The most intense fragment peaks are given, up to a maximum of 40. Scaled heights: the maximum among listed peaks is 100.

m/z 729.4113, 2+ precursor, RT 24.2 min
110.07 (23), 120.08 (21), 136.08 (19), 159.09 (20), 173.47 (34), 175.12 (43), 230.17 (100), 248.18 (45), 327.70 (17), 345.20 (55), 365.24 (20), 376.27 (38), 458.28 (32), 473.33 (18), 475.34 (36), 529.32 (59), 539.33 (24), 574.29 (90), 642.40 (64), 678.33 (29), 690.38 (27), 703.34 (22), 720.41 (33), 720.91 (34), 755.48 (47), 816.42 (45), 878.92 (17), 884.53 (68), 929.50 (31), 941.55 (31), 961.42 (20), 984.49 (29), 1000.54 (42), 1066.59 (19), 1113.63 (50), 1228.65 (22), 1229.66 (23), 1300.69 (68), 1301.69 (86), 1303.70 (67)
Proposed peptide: [TMT6plex]-DLAILEGPSASR, confident, 99%
Molecular formula: C60[13C]4H109N16[15N]O21 | Monoisotopic mass: 1456.8088 Da | Precursor mass error: -0.5 ppm | Matched intensity: 54% | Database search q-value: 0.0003 | Protein's organism: Chaetomium thermophilum | Neutral mass: 1456.808 Da
Fragment assignments: 230.17 -> whole tag, 574.29 -> y6, 884.53 -> b6, 642.40 -> b4, 529.32 -> b3, 345.20 -> b1, 1113.63 -> y11, 755.48 -> b5, 816.42 -> y8, 175.12 -> y1, 1000.54 -> y10, 720.91 -> precursor-H2O 2+ M+1, 720.41 -> precursor-H2O 2+, 458.28 -> b2, 929.50 -> y9, 941.55 -> b7, 703.34 -> y7

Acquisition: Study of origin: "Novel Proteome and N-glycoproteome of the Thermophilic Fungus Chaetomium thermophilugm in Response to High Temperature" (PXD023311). Taxonomy: Thermochaetoides thermophila. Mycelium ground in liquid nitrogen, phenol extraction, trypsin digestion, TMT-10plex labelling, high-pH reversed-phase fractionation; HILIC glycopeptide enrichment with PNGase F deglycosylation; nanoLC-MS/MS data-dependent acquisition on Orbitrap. The sample: strain: CGMCC 3.17990; material: mycelium; medium: CCM medium; time: 3 days growth; temperature: 30, 50 and 55 °C mixed in one TMT set; fraction: 17. The digesting enzyme was trypsin. The instrument was Q Exactive Plus, and the fragmentation method was HCD.